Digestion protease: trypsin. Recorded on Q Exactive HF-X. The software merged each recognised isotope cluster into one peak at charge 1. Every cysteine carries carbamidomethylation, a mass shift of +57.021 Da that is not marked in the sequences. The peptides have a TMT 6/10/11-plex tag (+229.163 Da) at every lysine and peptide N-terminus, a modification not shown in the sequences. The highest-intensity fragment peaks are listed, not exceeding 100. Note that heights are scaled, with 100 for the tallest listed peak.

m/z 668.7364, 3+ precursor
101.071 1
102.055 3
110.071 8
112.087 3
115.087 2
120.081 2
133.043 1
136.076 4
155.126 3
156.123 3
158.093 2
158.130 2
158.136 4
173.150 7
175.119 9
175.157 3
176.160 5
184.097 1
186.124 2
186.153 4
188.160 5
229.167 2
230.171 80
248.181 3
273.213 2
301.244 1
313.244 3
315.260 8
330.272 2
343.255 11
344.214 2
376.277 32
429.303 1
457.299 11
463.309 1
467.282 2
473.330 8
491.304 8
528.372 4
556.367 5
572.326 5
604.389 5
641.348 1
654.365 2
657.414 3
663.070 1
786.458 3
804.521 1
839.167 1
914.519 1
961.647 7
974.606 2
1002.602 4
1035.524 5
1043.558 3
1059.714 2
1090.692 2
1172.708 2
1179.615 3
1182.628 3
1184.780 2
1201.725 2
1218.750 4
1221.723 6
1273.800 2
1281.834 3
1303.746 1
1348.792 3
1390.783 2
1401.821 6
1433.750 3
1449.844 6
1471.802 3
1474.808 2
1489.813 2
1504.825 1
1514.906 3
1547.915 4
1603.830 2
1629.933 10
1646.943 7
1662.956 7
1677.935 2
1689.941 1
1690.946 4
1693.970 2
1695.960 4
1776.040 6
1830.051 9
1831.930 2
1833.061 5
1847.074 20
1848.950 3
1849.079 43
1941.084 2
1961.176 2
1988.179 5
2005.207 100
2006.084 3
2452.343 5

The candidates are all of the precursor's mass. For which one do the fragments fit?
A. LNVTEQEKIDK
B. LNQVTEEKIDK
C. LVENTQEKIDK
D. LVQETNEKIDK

A, namely LNVTEQEKIDK. Looking at matched b and y ions, we get 14 for A, 10 for B, 10 for C and 8 for D.

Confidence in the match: 0.99
Peak identities: 376.277: y1, 491.304: y2, 604.389: y3, 961.647: y4, 1090.692: y5, 1218.750: y6, 1547.915: y9, 343.255: b1, 457.299: b2, 556.367: b3, 657.414: b4, 786.458: b5, 914.519: b6, 1043.558: b7, 1201.725: y6-NH3, 315.260: a1, 429.303: a2, 528.372: a3, 1002.602: p(2+), 101.071: imm. Q, 102.055: imm. E, 230.171: cleaved tag